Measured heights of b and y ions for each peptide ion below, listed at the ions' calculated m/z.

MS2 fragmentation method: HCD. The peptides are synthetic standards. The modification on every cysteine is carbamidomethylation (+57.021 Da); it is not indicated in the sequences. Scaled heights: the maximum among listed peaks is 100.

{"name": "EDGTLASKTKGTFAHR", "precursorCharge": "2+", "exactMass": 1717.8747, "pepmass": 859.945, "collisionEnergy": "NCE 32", "x": [175.119, 245.077, 302.098, 312.178, 383.215, 403.146, 516.230, 523.299, 530.283, 566.815, 587.267, 602.333, 631.331, 658.875, 674.299, 688.353, 709.399, 737.910, 795.423, 816.448, 903.442, 917.495, 1031.537, 1045.590, 1088.558, 1132.622, 1203.659, 1316.743, 1544.770], "int": [58, 6, 6, 12, 12, 31, 9, 4, 9, 23, 9, 26, 12, 21, 4, 71, 8, 81, 9, 42, 10, 100, 6, 40, 5, 87, 62, 11, 6], "assignment": ["y1", "b2", "b3", "y2", "y3", "b4", "b5", "y9^2", "y4", "y10^2", "b6", "y11^2", "y5", "y12^2", "b7", "y6", "y13^2", "y14^2", "y15^2", "y7", "b9", "y8", "b10", "y9", "b11", "y10", "y11", "y12", "b15"]}

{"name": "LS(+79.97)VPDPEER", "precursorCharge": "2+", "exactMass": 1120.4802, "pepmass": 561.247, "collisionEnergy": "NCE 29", "x": [175.119, 281.090, 304.162, 371.672, 380.158, 421.206, 530.257, 645.284, 742.337, 841.405, 1008.403], "int": [3, 3, 4, 31, 1, 3, 56, 5, 100, 5, 1], "assignment": ["y1", "b2", "y2", "y6^2", "b3", "y7^2", "y4", "y5", "y6", "y7", "y8"]}

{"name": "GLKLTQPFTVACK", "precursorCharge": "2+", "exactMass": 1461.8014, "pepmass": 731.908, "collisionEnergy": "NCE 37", "x": [147.113, 171.113, 299.208, 307.143, 378.181, 412.292, 477.249, 513.340, 578.297, 641.398, 646.855, 725.365, 822.418, 986.567, 1051.524, 1164.608], "int": [31, 11, 9, 68, 61, 55, 29, 8, 34, 9, 4, 10, 100, 4, 30, 14], "assignment": ["y1", "b2", "b3", "y2", "y3", "b4", "y4", "b5", "y5", "b6", "y11^2", "y6", "y7", "b9", "y9", "y10"]}

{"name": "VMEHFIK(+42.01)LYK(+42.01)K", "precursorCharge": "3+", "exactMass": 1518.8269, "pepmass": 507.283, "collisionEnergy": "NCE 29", "x": [147.113, 317.218, 382.239, 464.241, 480.282, 497.218, 580.845, 593.366, 644.286, 645.366, 710.886, 757.370, 763.471, 876.555, 927.476, 1023.624], "int": [19, 25, 3, 3, 36, 3, 47, 41, 9, 24, 100, 13, 30, 21, 4, 33], "assignment": ["y1", "y2", "y5^2", "b7^2", "y3", "b4", "y8^2", "y4", "b5", "y9^2", "y10^2", "b6", "y5", "y6", "b7", "y7"]}

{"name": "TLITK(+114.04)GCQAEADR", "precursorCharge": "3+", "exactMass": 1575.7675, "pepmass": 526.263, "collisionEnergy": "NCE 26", "x": [175.119, 215.139, 290.146, 328.223, 361.183, 425.180, 429.271, 453.690, 490.226, 561.263, 574.759, 625.283, 671.409, 681.825, 689.321, 738.367, 849.352, 906.373, 1148.511], "int": [4, 45, 2, 5, 8, 2, 2, 2, 13, 16, 28, 68, 2, 100, 8, 3, 2, 15, 2], "assignment": ["y1", "b2", "y2", "b3", "y3", "y7^2", "b4", "y8^2", "y4", "y5", "y9^2", "y10^2", "b5", "y11^2", "y6", "y12^2", "y7", "y8", "y9"]}

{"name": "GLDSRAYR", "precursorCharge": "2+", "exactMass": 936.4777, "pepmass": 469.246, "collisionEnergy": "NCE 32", "x": [171.113, 175.119, 326.680, 338.182, 384.193, 409.219, 529.273, 600.310, 763.373], "int": [7, 13, 100, 2, 4, 9, 2, 2, 4], "assignment": ["b2", "y1", "y5^2", "y2", "y6^2", "y3", "b5", "b6", "b7"]}

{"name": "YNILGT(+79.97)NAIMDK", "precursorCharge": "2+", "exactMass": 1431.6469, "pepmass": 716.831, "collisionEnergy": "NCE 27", "x": [147.113, 262.140, 278.114, 346.176, 391.198, 393.180, 504.282, 506.264, 578.278, 691.344, 929.380, 1042.464, 1155.548], "int": [11, 15, 100, 4, 49, 27, 8, 8, 7, 7, 60, 61, 19], "assignment": ["y1", "y2", "b2", "y6^2", "b3", "y3", "b4", "y4", "y10^2", "y6", "y8", "y9", "y10"]}

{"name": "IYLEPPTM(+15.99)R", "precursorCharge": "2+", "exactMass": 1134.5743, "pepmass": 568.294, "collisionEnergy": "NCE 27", "x": [277.155, 309.157, 390.239, 511.752, 519.281, 520.255, 617.308, 746.350, 859.434, 1022.498], "int": [55, 34, 18, 2, 10, 5, 100, 20, 32, 4], "assignment": ["b2", "y5^2", "b3", "y8^2", "b4", "y4", "y5", "y6", "y7", "y8"]}

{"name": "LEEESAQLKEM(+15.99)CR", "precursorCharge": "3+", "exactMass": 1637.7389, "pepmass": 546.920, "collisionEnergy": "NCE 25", "x": [243.134, 372.177, 426.707, 490.736, 526.255, 569.771, 611.228, 634.292, 698.813, 739.323, 763.335], "int": [26, 2, 1, 2, 4, 12, 2, 15, 100, 2, 33], "assignment": ["b2", "b3", "y6^2", "y7^2", "y8^2", "y9^2", "y4", "y10^2", "y11^2", "y5", "y12^2"]}